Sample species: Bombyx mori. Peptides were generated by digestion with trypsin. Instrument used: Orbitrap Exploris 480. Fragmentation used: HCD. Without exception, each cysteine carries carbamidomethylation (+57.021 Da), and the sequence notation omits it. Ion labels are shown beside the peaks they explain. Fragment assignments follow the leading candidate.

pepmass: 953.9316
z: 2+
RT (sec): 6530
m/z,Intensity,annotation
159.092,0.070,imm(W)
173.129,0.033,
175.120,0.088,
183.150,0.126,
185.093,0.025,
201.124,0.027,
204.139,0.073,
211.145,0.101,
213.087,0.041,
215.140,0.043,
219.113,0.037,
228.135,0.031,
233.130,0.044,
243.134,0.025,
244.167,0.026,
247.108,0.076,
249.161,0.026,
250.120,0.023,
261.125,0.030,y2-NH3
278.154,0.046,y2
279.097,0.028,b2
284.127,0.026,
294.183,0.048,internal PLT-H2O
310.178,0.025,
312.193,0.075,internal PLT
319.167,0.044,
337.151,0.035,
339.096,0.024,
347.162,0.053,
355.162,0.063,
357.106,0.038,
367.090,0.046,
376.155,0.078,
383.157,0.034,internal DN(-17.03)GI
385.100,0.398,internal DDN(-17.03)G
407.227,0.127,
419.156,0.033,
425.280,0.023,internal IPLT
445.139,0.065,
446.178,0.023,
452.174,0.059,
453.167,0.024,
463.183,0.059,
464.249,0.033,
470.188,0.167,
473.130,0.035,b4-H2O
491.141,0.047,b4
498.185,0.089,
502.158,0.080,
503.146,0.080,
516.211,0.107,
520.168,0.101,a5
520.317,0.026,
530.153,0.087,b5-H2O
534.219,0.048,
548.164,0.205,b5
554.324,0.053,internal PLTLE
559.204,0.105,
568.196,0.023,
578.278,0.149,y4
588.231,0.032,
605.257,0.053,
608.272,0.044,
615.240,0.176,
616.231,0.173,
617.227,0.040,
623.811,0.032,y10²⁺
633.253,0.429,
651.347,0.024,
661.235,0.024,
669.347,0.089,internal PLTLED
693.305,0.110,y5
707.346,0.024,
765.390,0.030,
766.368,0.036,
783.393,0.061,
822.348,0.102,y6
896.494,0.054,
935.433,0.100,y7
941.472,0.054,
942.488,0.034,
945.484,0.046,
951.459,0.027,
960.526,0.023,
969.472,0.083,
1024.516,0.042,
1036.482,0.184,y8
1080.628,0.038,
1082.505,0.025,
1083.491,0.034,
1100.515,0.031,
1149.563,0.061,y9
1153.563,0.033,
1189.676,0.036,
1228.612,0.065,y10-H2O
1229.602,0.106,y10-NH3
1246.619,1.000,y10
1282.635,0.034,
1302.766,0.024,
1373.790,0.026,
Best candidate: YDDN(-17.03)GIPLTLEDNWMK
Conf.: 70%
Observed mass: 1905.849 Da